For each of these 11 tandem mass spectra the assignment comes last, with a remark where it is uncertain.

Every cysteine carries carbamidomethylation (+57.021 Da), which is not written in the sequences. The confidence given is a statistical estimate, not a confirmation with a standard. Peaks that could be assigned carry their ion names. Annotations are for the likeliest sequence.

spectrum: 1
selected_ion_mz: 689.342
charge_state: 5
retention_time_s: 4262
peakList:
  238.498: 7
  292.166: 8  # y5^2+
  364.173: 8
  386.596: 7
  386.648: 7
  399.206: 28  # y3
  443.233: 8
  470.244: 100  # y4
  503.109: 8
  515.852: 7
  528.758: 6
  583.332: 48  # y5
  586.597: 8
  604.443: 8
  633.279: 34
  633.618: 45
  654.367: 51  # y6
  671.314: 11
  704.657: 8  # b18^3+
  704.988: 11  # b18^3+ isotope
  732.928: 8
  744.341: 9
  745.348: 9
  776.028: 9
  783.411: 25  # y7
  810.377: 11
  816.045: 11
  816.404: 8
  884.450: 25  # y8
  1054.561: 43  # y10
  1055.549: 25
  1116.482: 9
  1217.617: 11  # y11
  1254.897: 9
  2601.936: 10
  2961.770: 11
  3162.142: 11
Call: TICASSHQFLSTHYNLHNLYGLTEAIASHR at M+1 (90%)
Monoisotopic mass: 3440.6684 Da

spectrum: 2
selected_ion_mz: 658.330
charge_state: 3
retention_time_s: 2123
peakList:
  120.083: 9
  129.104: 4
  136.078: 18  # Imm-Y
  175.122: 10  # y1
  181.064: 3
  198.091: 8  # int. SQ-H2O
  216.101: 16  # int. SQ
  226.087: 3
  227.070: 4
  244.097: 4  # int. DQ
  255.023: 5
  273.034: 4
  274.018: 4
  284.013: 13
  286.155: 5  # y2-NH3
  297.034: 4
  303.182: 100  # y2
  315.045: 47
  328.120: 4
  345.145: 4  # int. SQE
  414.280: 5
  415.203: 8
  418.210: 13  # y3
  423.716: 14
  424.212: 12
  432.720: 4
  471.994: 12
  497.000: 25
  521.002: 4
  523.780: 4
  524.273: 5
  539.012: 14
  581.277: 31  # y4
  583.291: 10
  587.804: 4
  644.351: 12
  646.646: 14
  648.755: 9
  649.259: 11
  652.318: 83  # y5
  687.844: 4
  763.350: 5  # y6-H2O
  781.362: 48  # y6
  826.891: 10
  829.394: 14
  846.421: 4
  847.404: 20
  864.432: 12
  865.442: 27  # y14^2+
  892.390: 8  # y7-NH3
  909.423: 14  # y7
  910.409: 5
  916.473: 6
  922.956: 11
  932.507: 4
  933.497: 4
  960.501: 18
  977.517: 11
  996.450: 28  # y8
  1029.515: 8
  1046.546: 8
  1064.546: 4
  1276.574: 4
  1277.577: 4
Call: SRVEKYTISQEAYDQR (90%)
Monoisotopic mass: 1971.9650 Da

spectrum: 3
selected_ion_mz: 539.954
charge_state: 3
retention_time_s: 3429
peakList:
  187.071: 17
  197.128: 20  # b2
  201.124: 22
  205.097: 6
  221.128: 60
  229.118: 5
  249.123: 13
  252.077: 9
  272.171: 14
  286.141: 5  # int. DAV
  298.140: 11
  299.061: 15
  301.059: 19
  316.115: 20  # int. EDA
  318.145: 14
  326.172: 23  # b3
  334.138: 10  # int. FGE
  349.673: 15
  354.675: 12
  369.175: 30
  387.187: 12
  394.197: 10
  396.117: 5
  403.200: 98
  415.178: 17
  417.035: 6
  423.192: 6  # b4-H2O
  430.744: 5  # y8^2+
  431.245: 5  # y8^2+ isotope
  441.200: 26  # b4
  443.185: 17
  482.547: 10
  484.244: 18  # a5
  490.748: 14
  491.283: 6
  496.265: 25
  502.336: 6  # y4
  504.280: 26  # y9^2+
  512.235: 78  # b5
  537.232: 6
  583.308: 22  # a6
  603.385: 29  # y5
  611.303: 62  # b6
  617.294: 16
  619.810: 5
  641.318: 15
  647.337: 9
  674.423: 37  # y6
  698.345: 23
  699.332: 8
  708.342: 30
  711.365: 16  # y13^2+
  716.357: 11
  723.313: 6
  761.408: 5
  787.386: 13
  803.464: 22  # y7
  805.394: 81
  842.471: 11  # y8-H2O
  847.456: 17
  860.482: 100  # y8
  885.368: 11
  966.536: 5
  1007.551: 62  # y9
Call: PVEDAVFGEATNLKK (99%)
Monoisotopic mass: 1616.8410 Da

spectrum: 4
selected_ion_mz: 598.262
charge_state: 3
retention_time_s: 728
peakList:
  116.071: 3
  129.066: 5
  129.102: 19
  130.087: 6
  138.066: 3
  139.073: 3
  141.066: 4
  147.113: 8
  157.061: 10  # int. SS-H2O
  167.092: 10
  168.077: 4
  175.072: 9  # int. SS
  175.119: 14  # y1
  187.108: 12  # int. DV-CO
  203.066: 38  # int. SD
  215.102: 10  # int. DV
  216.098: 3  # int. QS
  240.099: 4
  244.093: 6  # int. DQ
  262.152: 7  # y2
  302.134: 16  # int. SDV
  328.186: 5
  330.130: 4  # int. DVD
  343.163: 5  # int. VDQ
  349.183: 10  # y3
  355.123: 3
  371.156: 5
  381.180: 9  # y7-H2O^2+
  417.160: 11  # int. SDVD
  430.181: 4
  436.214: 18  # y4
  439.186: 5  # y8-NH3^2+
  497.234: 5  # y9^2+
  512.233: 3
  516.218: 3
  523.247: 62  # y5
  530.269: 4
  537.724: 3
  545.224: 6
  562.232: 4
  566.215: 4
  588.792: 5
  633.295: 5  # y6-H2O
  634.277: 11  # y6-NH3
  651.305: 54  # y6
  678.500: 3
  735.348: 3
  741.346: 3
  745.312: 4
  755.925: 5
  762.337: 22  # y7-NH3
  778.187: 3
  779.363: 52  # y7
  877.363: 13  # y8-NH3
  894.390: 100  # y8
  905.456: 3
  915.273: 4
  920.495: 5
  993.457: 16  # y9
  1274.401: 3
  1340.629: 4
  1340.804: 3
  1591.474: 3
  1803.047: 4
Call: DYVGYSDVDQQSSSSR (90%)
Monoisotopic mass: 1791.7548 Da

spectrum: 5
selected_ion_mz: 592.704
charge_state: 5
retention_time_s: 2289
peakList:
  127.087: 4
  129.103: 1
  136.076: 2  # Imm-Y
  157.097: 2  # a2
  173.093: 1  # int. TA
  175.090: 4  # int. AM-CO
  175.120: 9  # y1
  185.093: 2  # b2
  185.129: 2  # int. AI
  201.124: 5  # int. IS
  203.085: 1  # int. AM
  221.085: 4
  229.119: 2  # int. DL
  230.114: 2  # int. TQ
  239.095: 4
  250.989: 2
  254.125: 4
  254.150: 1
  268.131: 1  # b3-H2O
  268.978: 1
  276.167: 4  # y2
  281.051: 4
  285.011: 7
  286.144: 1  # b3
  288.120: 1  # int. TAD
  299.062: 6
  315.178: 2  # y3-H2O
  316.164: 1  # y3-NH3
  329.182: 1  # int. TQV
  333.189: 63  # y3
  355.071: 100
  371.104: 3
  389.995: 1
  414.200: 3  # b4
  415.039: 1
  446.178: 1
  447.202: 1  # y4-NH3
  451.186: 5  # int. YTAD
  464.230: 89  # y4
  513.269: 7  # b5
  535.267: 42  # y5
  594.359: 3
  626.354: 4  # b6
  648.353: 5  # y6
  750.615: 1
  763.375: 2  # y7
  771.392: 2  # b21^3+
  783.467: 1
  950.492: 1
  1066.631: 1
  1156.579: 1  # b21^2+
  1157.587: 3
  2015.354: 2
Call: SPTQVISKPESKEEHAIYTADLAMGTR (90%)
Monoisotopic mass: 2958.4757 Da

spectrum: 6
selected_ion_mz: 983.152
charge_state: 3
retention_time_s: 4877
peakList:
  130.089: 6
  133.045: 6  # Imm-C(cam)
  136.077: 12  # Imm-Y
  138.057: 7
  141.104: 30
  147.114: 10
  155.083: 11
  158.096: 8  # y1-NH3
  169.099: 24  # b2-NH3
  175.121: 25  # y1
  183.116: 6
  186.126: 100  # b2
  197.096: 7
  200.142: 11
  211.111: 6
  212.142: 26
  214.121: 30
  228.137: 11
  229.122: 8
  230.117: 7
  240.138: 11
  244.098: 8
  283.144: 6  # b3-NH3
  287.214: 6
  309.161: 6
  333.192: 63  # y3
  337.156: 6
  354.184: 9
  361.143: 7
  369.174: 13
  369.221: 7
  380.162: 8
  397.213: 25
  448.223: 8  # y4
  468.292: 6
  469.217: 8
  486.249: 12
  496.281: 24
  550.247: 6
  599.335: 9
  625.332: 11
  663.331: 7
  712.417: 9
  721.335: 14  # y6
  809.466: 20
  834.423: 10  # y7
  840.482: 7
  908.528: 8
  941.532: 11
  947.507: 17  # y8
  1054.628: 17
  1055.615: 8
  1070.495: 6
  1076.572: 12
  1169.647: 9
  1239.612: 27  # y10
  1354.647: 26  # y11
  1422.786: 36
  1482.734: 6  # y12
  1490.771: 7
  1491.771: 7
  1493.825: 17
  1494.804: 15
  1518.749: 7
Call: GKNPDPWAKN[Deamidated]LNEKDYELLCLDGTR (30%); or GKN[Deamidated]PDPWAKNLNEKDYELLCLDGTR (25%); or GKNPDPWAKNLN[Deamidated]EKDYELLCLDGTR (20%); or GKNPDPWAKNLNEKDYELLCLDGTR at M+1 (15%)

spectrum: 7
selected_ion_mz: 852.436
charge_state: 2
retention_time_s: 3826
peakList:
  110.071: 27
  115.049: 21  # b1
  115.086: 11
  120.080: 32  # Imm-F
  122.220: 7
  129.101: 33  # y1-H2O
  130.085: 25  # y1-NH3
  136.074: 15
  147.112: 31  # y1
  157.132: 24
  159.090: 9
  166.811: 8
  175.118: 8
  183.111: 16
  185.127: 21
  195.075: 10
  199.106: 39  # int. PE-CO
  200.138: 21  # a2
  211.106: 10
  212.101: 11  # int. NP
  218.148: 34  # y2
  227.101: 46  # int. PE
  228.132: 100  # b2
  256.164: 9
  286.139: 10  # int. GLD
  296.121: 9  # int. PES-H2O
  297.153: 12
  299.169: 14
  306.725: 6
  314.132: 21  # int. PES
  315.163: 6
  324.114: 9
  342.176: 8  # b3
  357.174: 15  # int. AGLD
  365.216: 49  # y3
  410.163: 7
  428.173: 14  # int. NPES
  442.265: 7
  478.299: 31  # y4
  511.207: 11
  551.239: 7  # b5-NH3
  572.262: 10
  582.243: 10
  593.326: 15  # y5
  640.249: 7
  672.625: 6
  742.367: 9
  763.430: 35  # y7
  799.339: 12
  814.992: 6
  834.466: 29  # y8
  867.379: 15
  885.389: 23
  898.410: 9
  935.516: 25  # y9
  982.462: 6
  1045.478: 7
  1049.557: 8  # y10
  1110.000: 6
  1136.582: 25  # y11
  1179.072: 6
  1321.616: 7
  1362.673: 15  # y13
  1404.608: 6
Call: [Carbamyl]-ALNPESNTAGLDIFAK (99%)
Monoisotopic mass: 1702.8526 Da

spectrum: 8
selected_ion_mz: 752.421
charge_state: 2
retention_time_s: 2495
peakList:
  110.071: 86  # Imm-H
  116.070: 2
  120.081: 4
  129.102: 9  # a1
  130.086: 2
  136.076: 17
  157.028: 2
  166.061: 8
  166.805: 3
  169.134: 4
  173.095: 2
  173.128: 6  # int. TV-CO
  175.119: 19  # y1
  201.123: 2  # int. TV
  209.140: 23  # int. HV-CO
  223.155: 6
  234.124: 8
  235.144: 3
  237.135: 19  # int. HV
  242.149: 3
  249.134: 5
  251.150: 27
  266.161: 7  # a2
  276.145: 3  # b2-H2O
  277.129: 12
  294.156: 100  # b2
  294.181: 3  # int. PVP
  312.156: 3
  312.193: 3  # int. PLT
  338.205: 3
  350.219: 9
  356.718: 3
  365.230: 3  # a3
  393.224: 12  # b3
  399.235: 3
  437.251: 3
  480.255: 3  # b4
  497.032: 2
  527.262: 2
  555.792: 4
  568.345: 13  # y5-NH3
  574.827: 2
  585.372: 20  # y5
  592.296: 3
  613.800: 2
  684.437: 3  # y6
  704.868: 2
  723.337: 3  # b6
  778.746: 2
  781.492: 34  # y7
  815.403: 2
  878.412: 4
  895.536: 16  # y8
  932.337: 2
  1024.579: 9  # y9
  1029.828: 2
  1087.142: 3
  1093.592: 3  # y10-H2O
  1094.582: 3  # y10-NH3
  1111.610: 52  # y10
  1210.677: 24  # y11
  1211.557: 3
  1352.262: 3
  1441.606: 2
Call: [Carbamyl]-LHVSENPVPLTVR (99%)
Monoisotopic mass: 1502.8205 Da

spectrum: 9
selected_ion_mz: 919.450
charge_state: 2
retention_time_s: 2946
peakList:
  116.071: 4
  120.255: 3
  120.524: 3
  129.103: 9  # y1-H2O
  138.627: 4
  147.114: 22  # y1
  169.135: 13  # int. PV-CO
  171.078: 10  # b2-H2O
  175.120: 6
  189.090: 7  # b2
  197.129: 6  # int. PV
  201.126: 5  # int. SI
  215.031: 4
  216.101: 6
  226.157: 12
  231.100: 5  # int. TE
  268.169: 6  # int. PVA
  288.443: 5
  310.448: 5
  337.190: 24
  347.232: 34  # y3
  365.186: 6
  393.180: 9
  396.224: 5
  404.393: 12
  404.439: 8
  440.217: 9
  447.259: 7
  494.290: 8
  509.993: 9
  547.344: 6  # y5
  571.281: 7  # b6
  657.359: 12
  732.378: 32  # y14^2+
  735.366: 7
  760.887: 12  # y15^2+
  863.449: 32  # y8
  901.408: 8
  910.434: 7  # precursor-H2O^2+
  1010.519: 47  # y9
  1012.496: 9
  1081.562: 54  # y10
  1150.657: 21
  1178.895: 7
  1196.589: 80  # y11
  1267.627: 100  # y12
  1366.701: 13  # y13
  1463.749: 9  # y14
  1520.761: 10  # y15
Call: STEGPVADAFN[Deamidated]NSSISIK (50%); or STEGPVADAFNN[Deamidated]SSISIK (45%)
The site of the modification is ambiguous.

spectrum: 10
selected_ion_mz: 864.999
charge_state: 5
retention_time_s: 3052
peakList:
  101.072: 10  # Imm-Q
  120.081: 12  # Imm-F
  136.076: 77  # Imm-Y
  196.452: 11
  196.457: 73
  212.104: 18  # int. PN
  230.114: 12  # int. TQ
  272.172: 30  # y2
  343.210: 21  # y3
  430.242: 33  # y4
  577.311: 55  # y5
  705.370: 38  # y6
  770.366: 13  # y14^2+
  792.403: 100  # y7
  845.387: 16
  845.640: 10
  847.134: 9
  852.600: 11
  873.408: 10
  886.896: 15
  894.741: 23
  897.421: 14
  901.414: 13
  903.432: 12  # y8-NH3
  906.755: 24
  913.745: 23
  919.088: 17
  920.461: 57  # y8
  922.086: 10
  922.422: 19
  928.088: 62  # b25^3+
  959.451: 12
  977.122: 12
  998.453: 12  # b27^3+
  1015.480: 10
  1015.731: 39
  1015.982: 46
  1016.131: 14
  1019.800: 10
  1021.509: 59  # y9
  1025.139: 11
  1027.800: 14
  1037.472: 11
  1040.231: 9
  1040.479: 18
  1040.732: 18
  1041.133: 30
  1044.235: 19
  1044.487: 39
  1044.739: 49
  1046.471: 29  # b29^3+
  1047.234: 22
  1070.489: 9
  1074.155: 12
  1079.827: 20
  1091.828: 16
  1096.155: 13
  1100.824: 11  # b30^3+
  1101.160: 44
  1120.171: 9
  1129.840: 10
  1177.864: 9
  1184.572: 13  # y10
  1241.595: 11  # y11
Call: [Carbamyl]-M[Oxidation]NGYRGPANGFRGGYDGYRPSFSNTPNSGYTQSQFSAPR (90%)
Monoisotopic mass: 4319.9216 Da

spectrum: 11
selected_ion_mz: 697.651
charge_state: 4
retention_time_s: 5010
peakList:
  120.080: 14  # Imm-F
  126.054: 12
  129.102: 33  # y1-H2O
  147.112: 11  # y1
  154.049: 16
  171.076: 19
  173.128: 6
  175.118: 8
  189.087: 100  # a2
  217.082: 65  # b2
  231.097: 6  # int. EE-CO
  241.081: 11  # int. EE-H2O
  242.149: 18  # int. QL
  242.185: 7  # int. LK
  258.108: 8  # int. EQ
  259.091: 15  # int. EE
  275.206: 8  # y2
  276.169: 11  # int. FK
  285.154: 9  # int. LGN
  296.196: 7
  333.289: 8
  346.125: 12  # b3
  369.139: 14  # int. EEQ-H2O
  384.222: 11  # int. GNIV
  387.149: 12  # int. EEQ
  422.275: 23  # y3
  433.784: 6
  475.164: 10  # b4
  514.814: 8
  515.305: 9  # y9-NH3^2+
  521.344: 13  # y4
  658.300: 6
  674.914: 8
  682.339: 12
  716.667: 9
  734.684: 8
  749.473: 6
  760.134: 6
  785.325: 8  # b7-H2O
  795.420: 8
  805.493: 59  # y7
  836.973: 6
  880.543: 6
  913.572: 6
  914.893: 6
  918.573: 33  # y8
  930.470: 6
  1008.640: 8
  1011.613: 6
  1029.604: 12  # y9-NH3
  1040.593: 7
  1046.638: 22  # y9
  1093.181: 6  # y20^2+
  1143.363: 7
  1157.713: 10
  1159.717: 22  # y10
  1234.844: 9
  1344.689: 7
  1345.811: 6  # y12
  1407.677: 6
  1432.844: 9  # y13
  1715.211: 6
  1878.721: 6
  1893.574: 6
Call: SEEEQLSILKVVSSVLQLGNIVFKK (99%)
Monoisotopic mass: 2786.5793 Da

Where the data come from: Derived from Homo sapiens. Fragmentation used: HCD.